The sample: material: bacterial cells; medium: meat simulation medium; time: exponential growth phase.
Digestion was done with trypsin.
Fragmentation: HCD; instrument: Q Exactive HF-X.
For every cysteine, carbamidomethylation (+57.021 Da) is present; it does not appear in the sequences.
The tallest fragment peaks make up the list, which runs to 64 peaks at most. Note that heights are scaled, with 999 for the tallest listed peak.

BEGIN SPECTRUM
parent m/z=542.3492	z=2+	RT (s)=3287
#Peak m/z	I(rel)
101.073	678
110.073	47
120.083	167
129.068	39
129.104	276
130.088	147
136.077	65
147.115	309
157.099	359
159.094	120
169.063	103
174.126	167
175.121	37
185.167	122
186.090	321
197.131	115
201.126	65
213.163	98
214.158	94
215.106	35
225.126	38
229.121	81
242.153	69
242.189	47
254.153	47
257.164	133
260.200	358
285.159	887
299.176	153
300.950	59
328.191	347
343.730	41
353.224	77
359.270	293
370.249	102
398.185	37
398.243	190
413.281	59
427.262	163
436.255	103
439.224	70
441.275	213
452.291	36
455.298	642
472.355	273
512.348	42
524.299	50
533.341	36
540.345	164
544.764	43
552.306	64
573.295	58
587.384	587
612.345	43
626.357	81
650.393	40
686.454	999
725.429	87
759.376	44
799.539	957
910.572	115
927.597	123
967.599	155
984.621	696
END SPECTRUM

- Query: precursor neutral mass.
  Taking the proton mass 1.00728 off the m/z and then multiplying by 2 gives 1082.684 Da.

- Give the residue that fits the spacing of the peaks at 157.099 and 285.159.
  The peaks are 128.060 apart, matching glutamine (Q) with residue mass 128.059.

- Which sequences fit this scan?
  VGQLVDIVLK
Chance of being right: 0.99

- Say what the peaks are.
  147.12 y1 | 260.20 y2 | 359.27 y3 | 472.36 y4 | 587.38 y5 | 686.45 y6 | 343.73 y6++ | 799.54 y7 | 927.60 y8 | 984.62 y9 | 157.10 b2 | 285.16 b3 | 398.24 b4 | 612.35 b6 | 725.43 b7 | 130.09 y1-NH3 | 242.19 y2-H2O | 910.57 y8-NH3 | 455.30 y8-H2O++ | 967.60 y9-NH3 | 129.10 a2 | 257.16 a3 | 370.25 a4 | 533.34 p-H2O++ | 185.17 int(LV-CO) | 186.09 int(GQ) | 201.13 int(DI-CO) | 213.16 int(LV) | 214.16 int(QL-CO) | 215.11 int(VD) | 229.12 int(DI) | 242.15 int(QL) | 299.18 int(GQL) | 328.19 int(LVD) | 427.26 int(VDIV) | 441.28 int(LVDI) | 101.07 imm. Q